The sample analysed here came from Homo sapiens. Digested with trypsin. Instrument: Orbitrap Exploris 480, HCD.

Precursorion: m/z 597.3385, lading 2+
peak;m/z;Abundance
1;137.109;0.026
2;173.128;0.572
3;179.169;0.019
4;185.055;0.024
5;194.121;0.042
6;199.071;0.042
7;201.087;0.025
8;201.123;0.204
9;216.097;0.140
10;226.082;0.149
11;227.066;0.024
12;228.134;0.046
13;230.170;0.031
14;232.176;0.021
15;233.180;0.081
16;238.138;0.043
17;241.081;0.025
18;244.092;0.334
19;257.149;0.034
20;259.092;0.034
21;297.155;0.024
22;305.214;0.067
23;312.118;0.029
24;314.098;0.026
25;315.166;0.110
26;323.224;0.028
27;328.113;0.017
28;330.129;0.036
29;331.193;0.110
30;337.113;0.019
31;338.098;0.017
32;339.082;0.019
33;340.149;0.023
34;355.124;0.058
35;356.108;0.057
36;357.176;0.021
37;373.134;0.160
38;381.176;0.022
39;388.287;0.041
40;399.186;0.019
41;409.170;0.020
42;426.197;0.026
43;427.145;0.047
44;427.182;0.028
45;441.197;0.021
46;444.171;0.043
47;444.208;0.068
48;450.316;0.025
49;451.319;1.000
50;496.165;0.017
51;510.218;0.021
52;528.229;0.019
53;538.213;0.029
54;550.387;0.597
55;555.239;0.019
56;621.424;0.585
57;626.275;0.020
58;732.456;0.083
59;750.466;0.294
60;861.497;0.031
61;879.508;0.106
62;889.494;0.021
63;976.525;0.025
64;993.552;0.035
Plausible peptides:
1) SLNEEAVK[+304.2071] (confidence 0.99)
Modifications: a TMTpro tag on K8
Formula: C45[13C]7H89N11[15N]2O18
Precursor mass error: +0.0 ppm
Explained intensity: 83%
Bonds covered: 6 of 7
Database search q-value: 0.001
Protein: Alpha-2-macroglobulin (A2M, P01023)
Location: 1169-1176
Organism: Homo sapiens
Precursor neutral mass: 1192.662 Da
Order not fixed by the main ion series: S1-L2
Identified fragments: 451.319 y1, 550.387 y2, 621.424 y3, 750.466 y4, 879.508 y5, 993.552 y6, 201.123 b2, 315.166 b3, 444.208 b4, 732.456 y4-18, 861.497 y5-18, 976.525 y6-17, 297.155 b3-18, 426.197 b4-18, 427.182 b4-17, 555.239 b5-18, 626.275 b6-18, 173.128 a2, 201.087 int(EA), 216.097 int(NE-28), 226.082 int(NE-18), 228.134 int(LN), 241.081 int(EE-18), 244.092 int(NE), 259.092 int(EE), 312.118 int(EEA-18), 330.129 int(EEA), 355.124 int(NEE-18), 357.176 int(LNE), 373.134 int(NEE), 444.171 int(NEEA), 305.214 cleaved tag